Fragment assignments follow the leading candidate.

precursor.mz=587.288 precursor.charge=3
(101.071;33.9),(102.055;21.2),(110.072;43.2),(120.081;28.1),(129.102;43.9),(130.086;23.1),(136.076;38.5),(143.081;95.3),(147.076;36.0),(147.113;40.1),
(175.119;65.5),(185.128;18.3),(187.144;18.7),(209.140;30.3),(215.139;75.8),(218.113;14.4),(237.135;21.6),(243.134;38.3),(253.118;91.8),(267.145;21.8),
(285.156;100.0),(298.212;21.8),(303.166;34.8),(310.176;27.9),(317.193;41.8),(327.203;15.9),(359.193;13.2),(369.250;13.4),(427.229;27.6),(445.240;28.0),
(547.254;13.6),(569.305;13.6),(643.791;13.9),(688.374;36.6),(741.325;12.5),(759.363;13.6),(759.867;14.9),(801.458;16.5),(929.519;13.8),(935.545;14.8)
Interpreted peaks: imm(Q) at 101.07; imm(E) at 102.06; imm(H) at 110.07; y1-H2O at 129.10; y1-NH3 at 130.09; imm(Y) at 136.08; y2-NH3^2+ at 147.08; y1 at 147.11; a2 at 215.14; b2 at 243.13; y2 at 310.18; y10-NH3^2+ at 643.79; y12^2+ at 759.36; y12^2+ 13C at 759.87
Top hit: LETLQQHENEEVYK
Reliability: 0.60
Neutral mass: 1758.842 Da

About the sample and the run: In terms of species, the sample is from Drosophila melanogaster. Protease used: trypsin. Spectra were recorded on Q Exactive using HCD fragmentation.